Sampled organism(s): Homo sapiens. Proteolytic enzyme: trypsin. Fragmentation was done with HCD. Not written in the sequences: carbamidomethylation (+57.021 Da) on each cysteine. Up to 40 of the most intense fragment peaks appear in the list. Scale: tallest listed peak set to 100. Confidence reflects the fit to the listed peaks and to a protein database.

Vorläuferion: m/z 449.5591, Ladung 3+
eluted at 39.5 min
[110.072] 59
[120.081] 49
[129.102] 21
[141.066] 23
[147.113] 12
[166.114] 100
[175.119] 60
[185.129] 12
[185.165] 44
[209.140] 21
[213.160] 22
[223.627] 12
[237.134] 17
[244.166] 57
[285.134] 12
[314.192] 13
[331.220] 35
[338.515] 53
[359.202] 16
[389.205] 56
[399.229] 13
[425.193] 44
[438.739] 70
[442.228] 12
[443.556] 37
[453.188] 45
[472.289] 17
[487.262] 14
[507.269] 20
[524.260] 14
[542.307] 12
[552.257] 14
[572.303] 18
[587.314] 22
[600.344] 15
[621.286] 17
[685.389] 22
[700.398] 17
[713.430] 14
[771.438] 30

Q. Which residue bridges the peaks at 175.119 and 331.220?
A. Gap 156.101: arginine (R), residue mass 156.101.

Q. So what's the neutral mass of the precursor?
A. The expression (m/z − 1.00728) × 3 evaluates to 1345.655 Da.

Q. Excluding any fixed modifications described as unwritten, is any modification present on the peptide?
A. Yes, report deamidation on N9.

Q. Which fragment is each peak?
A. 110.072 is H immonium, 120.081 is F immonium, 166.114 is y2(2+), 175.119 is y1, 209.140 is int. HV-CO, 223.627 is y3(2+), 237.134 is int. HV, 285.134 is int. FH, 314.192 is y2-NH3, 331.220 is y2, 338.515 is y8(3+), 389.205 is y6(2+), 438.739 is y7(2+), 443.556 is parent-H2O(3+), 453.188 is b4-H2O, 507.269 is y8(2+), 542.307 is y4-NH3, 552.257 is b5-H2O

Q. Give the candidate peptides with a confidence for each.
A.
* EGFHVSMLN[Deamidated]RR	99%